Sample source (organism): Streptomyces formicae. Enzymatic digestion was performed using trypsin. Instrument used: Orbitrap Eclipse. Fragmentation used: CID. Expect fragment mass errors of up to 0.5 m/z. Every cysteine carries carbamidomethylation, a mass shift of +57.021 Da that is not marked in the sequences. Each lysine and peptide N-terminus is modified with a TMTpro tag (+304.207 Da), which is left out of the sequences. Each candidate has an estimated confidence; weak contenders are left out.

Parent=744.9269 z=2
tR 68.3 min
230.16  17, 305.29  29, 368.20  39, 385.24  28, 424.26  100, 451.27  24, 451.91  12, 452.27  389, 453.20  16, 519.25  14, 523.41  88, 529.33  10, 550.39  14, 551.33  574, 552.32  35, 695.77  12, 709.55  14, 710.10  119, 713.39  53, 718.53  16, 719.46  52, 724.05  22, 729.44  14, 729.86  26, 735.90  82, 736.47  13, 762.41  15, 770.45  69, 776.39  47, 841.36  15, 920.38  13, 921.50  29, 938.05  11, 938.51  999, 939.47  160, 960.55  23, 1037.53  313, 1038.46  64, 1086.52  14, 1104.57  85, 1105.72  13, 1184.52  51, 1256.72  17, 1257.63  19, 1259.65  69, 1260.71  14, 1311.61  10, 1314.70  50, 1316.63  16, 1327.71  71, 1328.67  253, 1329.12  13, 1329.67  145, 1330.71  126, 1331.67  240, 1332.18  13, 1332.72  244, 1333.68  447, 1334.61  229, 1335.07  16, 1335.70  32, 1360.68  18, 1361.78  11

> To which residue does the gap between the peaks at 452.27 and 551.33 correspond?
The distance between the peaks is 99.06, which fits the residue mass of valine (V), 99.07.

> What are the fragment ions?
y3-17 (368.20); y3 (385.24); a1 (424.26); b1 (452.27); b1+i (453.20); a2 (523.41); y5 (529.33); b2 (551.33); b2+i (552.32); y7 (713.39); b4 (719.46); p-18^2 (735.90); y8 (770.45); b5 (776.39); y10-17 (921.50); y10 (938.51); y10+i (939.47); b7 (960.55); y11 (1037.53); y11+i (1038.46); b9 (1104.57); b9+i (1105.72); b11 (1314.70)

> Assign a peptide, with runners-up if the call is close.
FVPAGPSGSPLR
Conf.: 99%

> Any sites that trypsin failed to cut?
Missed sites: 0.

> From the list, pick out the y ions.
y3, y5, y7, y8, y10 and y11.